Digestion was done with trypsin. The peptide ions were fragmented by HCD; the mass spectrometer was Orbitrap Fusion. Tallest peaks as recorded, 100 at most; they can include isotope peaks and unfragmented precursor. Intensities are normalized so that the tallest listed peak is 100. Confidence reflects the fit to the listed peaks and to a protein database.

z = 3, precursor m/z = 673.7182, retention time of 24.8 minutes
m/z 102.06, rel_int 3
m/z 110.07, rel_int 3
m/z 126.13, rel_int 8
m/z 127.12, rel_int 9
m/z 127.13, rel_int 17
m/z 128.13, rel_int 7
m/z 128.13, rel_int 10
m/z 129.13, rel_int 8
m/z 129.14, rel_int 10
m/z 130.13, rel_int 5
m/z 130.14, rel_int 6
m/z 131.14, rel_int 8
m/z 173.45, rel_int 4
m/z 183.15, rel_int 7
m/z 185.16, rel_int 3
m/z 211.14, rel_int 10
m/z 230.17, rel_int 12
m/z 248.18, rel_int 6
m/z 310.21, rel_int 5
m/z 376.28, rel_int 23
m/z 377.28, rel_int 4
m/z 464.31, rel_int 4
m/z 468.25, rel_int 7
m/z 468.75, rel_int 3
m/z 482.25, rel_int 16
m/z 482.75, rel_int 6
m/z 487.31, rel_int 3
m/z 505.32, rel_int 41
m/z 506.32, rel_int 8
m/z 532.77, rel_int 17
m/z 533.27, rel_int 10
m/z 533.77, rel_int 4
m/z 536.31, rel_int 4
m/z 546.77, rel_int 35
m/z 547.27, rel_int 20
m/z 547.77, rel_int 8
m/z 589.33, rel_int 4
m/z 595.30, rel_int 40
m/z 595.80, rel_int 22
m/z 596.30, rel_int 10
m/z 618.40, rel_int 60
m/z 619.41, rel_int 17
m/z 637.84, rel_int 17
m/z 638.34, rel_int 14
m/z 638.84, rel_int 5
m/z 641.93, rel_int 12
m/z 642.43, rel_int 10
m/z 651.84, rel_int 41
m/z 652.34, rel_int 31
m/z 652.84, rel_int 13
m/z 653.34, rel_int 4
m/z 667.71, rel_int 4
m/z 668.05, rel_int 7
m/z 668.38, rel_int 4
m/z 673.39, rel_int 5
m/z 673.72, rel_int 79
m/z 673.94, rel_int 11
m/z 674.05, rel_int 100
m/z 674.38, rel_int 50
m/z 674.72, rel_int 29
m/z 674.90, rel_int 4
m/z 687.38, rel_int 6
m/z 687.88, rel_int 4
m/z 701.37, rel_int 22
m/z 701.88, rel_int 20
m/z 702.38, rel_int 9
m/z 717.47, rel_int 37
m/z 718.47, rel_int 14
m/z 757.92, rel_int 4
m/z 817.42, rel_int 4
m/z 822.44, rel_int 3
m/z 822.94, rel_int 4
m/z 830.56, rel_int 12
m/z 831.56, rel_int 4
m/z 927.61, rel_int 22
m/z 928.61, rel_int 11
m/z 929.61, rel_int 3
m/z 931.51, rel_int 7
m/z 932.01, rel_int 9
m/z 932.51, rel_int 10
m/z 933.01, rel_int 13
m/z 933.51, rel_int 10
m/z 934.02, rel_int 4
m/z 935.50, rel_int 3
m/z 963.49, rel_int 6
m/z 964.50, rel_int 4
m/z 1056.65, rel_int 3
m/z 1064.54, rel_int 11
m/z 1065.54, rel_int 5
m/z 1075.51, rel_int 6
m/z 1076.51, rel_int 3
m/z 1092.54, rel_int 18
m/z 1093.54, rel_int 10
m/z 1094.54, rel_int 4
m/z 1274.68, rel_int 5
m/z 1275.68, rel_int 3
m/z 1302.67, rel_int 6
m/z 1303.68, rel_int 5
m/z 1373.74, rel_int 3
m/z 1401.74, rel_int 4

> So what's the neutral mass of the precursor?
2018.133 Da, i.e. (m/z − 1.00728) × 3.

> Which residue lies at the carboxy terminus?
K (lysine).

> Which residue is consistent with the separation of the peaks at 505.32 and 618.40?
The observed gap, 113.08, agrees with the residue mass of leucine or isoleucine (L/I), 113.08.

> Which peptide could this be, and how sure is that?
(tmt)-RYGPMEEPLVIEK(tmt)
Probability correct: 0.99
Runners-up: -

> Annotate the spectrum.
674.05 (p³⁺ M+1) | 673.72 (p³⁺) | 618.40 (y3) | 674.38 (p³⁺ M+2) | 651.84 (b9²⁺) | 505.32 (y2) | 595.30 (b8²⁺) | 717.47 (y4) | 546.77 (b7²⁺) | 652.34 (b9²⁺ M+1) | 674.72 (p³⁺ M+3) | 376.28 (y1) | 595.80 (b8²⁺ M+1) | 927.61 (y6) | 701.37 (b10²⁺) | 701.88 (b10²⁺ M+1) | 547.27 (b7²⁺ M+1) | 1092.54 (b7) | 619.41 (y3 M+1) | 127.13 (reporter ion) | 482.25 (b6²⁺) | 718.47 (y4 M+1) | 652.84 (b9²⁺ M+2) | 230.17 (cleaved tag) | 830.56 (y5) | 928.61 (y6 M+1) | 1064.54 (a7) | 596.30 (b8²⁺ M+2) | 1093.54 (b7 M+1) | 211.14 (int PL) | 128.13 (reporter ion) | 129.14 (reporter ion) | 127.12 (reporter ion) | 702.38 (b10²⁺ M+2) | 131.14 (reporter ion) | 506.32 (y2 M+1) | 126.13 (reporter ion) | 129.13 (reporter ion) | 547.77 (b7²⁺ M+2) | 128.13 (reporter ion) | 668.05 (p-NH3³⁺) | 183.15 (int PL-CO) | 963.49 (b6) | 482.75 (b6²⁺ M+1) | 1075.51 (b7-NH3) | 130.14 (reporter ion) | 1302.67 (b9) | 310.21 (int PLV) | 130.13 (reporter ion) | 1065.54 (a7 M+1) | 1303.68 (b9 M+1) | 1274.68 (a9) | 831.56 (y5 M+1) | 1401.74 (b10) | 464.31 (y6²⁺) | 653.34 (b9²⁺ M+3) | 377.28 (y1 M+1) | 667.71 (p-H2O³⁺) | 589.33 (b3-NH3) | 668.38 (p-NH3³⁺ M+1) | 1094.54 (b7 M+2) | 822.94 (b12²⁺ M+1) | 757.92 (b11²⁺) | 964.50 (b6 M+1) | 1076.51 (b7-NH3 M+1) | 822.44 (b12²⁺) | 1275.68 (a9 M+1) | 1056.65 (y7) | 487.31 (y2-H2O) | 1373.74 (a10) | 929.61 (y6 M+2) | 935.50 (a6) | 102.06 (E immonium)

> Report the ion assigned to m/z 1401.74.
The signal at m/z 1401.74 corresponds to b10, namely the first 10 residues (RYGPMEEPLV), charge 1+.